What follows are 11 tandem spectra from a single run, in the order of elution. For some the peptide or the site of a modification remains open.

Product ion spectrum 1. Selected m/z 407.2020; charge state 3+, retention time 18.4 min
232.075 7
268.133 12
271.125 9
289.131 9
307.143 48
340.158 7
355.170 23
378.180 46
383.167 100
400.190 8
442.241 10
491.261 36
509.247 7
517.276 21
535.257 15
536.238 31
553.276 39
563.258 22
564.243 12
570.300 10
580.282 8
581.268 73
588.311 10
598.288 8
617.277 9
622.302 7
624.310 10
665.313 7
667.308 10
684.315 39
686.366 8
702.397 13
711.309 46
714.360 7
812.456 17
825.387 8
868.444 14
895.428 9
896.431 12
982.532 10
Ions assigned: 383.167: b3-NH3, 581.268: b5-NH3, 307.143: y2, 711.309: b6-H2O, 378.180: y3, 491.261: y4, 896.431: b8-NH3, 570.300: a5, 895.428: b8-H2O, 289.131: y2-H2O, 400.190: b3, 825.387: b7-NH3, 598.288: b5, 580.282: b5-H2O, 232.075: int. AC[Carbamidomethyl], 622.302: y5
Proposed peptide: QDRPTMIAC[Carbamidomethyl]K - confident
PTMs: carbamidomethylation on C9 | Calculated mass: 1218.5849 Da | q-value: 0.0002

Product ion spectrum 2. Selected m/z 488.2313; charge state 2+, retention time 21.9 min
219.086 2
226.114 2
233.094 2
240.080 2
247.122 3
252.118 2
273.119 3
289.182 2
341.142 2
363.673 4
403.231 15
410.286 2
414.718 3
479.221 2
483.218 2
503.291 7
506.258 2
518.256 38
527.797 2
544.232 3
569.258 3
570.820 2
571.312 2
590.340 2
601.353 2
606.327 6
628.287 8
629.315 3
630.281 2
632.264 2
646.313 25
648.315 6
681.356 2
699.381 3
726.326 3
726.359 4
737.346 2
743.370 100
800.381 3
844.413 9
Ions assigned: 743.370: y6, 518.256: y4, 646.313: y5, 403.231: y3, 844.413: y7, 363.673: y6-NH3++, 273.119: y2-NH3, 569.258: int. PQDLD, 341.142: int. PQD, 233.094: b2, 479.221: precursor-H2O++
Proposed peptide: MTPQDLDR - confident
PTMs: none | Calculated mass: 974.4491 Da | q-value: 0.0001

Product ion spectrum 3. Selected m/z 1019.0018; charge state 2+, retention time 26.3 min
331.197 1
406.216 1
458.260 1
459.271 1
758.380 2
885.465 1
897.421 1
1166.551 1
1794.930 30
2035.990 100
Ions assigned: 758.380: b8, 458.260: y4, 1166.551: b12
Proposed peptide: AAASDVKDAAHEIANDPDVK - tentative

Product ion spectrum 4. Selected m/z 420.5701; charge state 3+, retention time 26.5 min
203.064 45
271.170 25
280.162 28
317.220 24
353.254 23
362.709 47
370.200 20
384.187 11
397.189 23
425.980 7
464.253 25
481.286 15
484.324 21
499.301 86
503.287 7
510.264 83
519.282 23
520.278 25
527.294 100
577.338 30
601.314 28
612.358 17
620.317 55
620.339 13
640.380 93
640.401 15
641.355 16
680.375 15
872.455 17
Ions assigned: 527.294: b4, 640.380: b5, 499.301: a4, 510.264: b4-NH3, 620.317: y6, 362.709: b6-NH3++, 317.220: y3, 519.282: y5
Proposed peptide: QRLEITSDGLK - fairly confident
PTMs: none | Calculated mass: 1258.6881 Da | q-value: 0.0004

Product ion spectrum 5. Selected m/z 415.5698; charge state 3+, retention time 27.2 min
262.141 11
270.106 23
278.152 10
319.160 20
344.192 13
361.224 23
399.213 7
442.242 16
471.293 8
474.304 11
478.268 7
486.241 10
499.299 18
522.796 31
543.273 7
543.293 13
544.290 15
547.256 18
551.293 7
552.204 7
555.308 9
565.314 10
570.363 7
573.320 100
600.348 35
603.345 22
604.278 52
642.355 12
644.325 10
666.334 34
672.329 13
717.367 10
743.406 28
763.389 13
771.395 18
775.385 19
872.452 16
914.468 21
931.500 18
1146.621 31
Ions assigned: 573.320: y10++, 522.796: y9++, 743.406: a7, 361.224: y3, 603.345: y5, 914.468: y8-NH3, 775.385: y7, 771.395: b7, 931.500: y8, 442.242: int. IRGD, 344.192: y3-NH3, 642.355: b6, 474.304: y4
Proposed peptide: VTIRGDEISVR - confident
PTMs: none | Calculated mass: 1243.6884 Da | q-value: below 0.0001

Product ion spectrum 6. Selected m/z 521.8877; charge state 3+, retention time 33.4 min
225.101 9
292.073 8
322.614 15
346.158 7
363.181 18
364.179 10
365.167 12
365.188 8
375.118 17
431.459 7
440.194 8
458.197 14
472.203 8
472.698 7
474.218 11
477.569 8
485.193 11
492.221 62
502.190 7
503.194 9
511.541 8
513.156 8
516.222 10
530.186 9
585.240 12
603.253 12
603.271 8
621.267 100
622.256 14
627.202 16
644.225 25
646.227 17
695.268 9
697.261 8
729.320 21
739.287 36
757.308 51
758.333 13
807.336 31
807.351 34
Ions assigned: 621.267: y5, 492.221: y4, 757.308: b6, 807.351: y6, 644.225: b5, 363.181: y3, 375.118: b3-H2O, 627.202: b5-NH3, 322.614: b5++, 603.253: y5-H2O, 474.218: y4-H2O, 516.222: precursor-NH3+++, 530.186: b4, 695.268: b11++, 472.203: b7++, 292.073: b2, 502.190: a4, 346.158: y3-NH3
Proposed peptide: C[Carbamidomethyl]MTHNLWEEMGR - confident
PTMs: carbamidomethylation on C1 | Calculated mass: 1562.6428 Da | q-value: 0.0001

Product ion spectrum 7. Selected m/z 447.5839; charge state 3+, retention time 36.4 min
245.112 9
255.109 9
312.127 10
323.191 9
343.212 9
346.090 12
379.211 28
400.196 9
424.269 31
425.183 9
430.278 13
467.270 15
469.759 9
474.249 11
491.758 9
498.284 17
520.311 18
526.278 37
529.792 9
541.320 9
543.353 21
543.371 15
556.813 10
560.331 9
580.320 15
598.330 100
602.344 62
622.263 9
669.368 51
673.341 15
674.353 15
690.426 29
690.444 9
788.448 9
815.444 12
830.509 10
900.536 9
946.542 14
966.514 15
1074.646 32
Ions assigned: 602.344: y10++, 1074.646: y9, 690.426: y6, 543.353: y5, 430.278: y4, 491.758: b8++
Proposed peptide: HELDRFIAALR - confident
PTMs: none | Calculated mass: 1339.7361 Da | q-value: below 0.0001

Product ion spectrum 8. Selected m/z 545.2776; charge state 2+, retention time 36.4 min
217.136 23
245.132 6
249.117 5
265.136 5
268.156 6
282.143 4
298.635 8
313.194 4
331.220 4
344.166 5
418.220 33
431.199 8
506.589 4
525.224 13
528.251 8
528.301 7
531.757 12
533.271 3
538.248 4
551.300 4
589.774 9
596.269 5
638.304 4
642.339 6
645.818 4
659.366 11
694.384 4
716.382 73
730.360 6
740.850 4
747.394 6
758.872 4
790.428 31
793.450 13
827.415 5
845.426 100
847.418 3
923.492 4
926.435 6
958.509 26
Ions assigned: 845.426: y7, 716.382: y6, 418.220: y3, 958.509: y8, 217.136: a2, 659.366: y5, 431.199: b4, 245.132: b2, 642.339: y5-NH3, 827.415: y7-H2O
Proposed peptide: MLEGLQGWR - confident
PTMs: none | Calculated mass: 1088.5437 Da | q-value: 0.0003

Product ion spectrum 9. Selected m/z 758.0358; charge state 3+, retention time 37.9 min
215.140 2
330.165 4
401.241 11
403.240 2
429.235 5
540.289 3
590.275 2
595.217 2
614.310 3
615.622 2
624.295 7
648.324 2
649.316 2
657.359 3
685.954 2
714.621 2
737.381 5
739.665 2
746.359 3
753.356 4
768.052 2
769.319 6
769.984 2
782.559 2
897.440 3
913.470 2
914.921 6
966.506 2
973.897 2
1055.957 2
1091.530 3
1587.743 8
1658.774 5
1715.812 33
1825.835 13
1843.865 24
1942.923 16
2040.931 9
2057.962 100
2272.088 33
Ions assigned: 2057.962: y19, 2272.088: precursor, 1715.812: y16, 1843.865: y17, 1942.923: y18, 1825.835: y17-H2O, 401.241: a4, 2040.931: y19-NH3, 1587.743: y14, 624.295: y6, 1658.774: y15, 737.381: y7, 429.235: b4, 330.165: b3, 614.310: b6, 897.440: b16-H2O++, 215.140: b2
Proposed peptide: TLDVQGAPHDC[Carbamidomethyl]LDLLYGGEAK - fairly confident
PTMs: carbamidomethylation on C11 | Calculated mass: 2271.0841 Da | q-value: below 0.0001

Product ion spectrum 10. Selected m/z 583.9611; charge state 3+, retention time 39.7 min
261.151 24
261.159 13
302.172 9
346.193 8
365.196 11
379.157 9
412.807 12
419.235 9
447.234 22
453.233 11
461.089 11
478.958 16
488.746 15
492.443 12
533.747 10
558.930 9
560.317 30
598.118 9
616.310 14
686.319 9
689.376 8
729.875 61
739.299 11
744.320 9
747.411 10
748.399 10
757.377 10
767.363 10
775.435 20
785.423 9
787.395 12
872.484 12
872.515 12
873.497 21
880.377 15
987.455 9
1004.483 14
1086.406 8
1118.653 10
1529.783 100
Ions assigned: 1529.783: y13, 729.875: y12++, 560.317: y5, 447.234: y4, 1004.483: b9, 616.310: y10++, 261.159: y3, 987.455: b9-NH3
Proposed peptide: GYANLRDDVWLWGGK - confident
PTMs: none | Calculated mass: 1748.8635 Da | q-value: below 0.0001

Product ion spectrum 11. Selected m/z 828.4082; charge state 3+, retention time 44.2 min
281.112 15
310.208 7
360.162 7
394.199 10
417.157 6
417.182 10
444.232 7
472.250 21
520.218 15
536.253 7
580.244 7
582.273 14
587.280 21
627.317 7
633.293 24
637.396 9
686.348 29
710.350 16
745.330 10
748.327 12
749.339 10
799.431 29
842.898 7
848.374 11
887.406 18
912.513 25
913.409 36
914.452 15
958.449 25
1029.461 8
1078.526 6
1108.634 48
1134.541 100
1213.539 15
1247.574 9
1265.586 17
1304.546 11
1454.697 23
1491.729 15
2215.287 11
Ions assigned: 1134.541: y22-NH3++, 1108.634: y10, 686.348: y6, 799.431: y7, 958.449: b10, 912.513: y8, 472.250: y4, 587.280: y5, 887.406: b9, 1304.546: b13, 637.396: int. PVLLVD
Proposed peptide: TPGVIC[Carbamidomethyl]GAMAADC[Carbamidomethyl]APVLLVDPEAR - fairly confident
PTMs: carbamidomethylation on C6 and carbamidomethylation on C13 | Calculated mass: 2482.2018 Da | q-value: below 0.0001

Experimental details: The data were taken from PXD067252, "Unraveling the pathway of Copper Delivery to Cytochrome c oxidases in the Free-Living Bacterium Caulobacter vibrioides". The sample was sourced from Caulobacter vibrioides NA1000. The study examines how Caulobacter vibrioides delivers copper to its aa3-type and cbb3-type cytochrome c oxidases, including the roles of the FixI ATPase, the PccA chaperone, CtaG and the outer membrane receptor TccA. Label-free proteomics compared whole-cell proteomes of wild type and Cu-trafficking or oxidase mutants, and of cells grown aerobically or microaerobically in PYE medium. Experimental condition: strain: NA1000; material: whole cells. Proteins were subjected to digestion with trypsin. Instrument: timsTOF Pro.